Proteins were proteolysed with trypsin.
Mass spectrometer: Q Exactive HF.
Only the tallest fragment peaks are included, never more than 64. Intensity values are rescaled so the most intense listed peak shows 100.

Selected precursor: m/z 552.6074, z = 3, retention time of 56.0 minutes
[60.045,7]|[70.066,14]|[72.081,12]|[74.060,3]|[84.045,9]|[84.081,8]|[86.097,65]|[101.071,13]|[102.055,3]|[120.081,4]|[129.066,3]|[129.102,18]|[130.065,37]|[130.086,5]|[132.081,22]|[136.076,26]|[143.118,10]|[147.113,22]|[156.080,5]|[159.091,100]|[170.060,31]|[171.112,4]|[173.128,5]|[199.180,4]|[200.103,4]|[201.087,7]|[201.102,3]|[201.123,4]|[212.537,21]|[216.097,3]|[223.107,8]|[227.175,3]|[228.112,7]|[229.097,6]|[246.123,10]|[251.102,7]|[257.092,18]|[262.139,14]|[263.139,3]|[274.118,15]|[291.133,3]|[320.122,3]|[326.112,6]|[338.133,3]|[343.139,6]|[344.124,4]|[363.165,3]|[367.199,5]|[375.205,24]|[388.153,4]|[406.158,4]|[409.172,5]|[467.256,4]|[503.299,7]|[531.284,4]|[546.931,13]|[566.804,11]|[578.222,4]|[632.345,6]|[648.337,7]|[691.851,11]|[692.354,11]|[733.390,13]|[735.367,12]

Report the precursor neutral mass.
A neutral mass of 1654.800 Da follows from (m/z − 1.00728) × 3.

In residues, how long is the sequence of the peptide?
It contains 14 residues.

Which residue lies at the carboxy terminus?
Lysine, symbol K.

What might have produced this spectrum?
WSSYAQSLTEKPMK
Confidence: 99%

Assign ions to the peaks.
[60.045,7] immonium S|[70.066,14] immonium P|[72.081,12] n/a|[74.060,3] y1 2+|[84.045,9] immonium E-H2O|[84.081,8] immonium K-NH3|[86.097,65] immonium L/I|[101.071,13] immonium Q|[102.055,3] immonium E|[120.081,4] n/a|[129.066,3] n/a|[129.102,18] y1-H2O|[130.065,37] n/a|[130.086,5] y1-NH3|[132.081,22] n/a|[136.076,26] immonium Y|[143.118,10] n/a|[147.113,22] y1|[156.080,5] n/a|[159.091,100] immonium W|[170.060,31] n/a|[171.112,4] n/a|[173.128,5] int SL-CO|[199.180,4] n/a|[200.103,4] int AQ|[201.087,7] n/a|[201.102,3] n/a|[201.123,4] int SL|[212.537,21] n/a|[216.097,3] int QS|[223.107,8] int SY-CO|[227.175,3] n/a|[228.112,7] n/a|[229.097,6] n/a|[246.123,10] a2|[251.102,7] int SY|[257.092,18] n/a|[262.139,14] n/a|[263.139,3] n/a|[274.118,15] b2|[291.133,3] n/a|[320.122,3] int SSY-H2O|[326.112,6] n/a|[338.133,3] int SSY|[343.139,6] b3-H2O|[344.124,4] n/a|[363.165,3] int YAQ|[367.199,5] y6 2+|[375.205,24] y3|[388.153,4] n/a|[406.158,4] n/a|[409.172,5] int SSYA|[467.256,4] y8 2+|[503.299,7] y4|[531.284,4] y9 2+|[546.931,13] precursor-NH3 3+|[566.804,11] y10 2+|[578.222,4] n/a|[632.345,6] y5|[648.337,7] y11 2+|[691.851,11] y12 2+|[692.354,11] y12 2+ isotope|[733.390,13] y6|[735.367,12] y13 2+